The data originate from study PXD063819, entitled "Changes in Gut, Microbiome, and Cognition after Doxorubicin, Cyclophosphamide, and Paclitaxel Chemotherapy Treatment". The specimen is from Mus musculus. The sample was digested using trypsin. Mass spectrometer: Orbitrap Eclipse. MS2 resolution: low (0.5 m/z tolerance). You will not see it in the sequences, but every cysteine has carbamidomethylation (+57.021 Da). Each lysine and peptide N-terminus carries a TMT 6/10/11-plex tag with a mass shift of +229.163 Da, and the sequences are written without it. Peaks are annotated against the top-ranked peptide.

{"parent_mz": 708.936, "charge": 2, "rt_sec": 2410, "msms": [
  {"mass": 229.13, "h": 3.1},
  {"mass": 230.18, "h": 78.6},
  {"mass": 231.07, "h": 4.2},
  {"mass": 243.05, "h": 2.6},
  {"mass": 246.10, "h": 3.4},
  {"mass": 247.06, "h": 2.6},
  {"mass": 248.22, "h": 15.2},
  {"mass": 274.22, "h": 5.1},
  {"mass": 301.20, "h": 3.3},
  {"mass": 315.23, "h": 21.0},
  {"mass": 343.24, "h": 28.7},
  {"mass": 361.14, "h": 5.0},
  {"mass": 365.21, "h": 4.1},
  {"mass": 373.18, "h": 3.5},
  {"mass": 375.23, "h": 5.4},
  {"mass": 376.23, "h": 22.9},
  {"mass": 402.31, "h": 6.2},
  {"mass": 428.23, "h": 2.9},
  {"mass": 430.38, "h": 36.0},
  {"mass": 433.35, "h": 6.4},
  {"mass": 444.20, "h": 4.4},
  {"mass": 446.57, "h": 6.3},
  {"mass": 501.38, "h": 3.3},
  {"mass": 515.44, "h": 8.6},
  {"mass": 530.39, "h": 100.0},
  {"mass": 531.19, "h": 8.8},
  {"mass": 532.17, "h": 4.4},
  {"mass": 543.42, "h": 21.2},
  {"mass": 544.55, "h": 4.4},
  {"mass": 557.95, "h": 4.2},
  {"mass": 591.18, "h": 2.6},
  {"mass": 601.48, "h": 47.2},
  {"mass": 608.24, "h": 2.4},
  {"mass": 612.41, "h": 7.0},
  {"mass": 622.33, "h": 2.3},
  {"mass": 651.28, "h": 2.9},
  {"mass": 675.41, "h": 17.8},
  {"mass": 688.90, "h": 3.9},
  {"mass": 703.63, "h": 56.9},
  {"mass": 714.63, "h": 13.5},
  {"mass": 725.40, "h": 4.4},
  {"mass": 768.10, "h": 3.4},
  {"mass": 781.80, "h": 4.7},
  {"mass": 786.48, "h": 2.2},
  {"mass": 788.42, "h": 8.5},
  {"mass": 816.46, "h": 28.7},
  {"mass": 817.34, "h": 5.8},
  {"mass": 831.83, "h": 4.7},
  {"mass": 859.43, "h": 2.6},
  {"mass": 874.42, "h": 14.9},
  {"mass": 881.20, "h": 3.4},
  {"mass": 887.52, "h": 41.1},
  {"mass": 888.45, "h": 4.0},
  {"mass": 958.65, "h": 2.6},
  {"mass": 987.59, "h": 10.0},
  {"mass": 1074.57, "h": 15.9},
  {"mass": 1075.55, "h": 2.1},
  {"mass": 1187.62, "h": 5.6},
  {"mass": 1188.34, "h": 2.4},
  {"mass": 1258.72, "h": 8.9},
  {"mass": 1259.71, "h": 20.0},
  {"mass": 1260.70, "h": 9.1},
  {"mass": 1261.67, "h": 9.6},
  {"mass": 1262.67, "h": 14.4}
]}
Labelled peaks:
301.20,y4^2
315.23,a1
343.24,b1
376.23,y1
402.31,a2
430.38,b2
433.35,y2
515.44,a3
530.39,y3
531.19,y3 M+1
543.42,b3
544.55,b3 M+1
601.48,y4
675.41,a4
714.63,y5
816.46,b5
817.34,b5 M+1
874.42,y6
887.52,b6
888.45,b6 M+1
987.59,y7
1074.57,y8
1075.55,y8 M+1
Candidate: LSLCIAPGK
P(correct): 0.99
Modified residues: only the fixed ones | Molecular formula: C58[13C]8H115N13[15N]2O16S | Protein match: Three-prime repair exonuclease 1 (Trex1, Q91XB0) | Protein's organism: Mus musculus